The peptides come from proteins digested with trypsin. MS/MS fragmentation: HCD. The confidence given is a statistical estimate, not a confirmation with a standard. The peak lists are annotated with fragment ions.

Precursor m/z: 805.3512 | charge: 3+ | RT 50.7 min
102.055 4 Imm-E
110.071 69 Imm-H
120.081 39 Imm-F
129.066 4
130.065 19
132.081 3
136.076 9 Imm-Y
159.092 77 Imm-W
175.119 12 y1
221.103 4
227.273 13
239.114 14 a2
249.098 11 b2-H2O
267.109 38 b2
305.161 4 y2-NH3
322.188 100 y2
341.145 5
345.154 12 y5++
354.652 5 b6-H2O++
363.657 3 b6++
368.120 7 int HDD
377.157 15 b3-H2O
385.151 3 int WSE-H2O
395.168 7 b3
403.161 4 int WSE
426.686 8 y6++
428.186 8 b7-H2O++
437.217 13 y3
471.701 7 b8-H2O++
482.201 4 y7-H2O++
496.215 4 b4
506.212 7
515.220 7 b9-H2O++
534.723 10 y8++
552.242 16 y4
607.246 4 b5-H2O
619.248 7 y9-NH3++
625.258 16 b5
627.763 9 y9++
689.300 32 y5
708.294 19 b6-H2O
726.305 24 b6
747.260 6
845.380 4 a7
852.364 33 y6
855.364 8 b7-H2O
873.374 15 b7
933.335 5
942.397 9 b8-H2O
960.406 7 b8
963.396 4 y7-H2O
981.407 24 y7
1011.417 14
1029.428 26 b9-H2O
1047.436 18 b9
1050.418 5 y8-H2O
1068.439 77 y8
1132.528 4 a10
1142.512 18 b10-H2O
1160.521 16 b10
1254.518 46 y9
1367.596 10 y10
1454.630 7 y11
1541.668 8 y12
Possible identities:
* HEQTETFSSLWSEYHDDFR	99%
Modifications: none
Monoisotopic mass: 2413.0247 Da
Precursor mass error: +2.9 ppm
Bonds covered: 17 of 18
Neutral mass: 2413.032 Da
Order taken from the database: H1-E2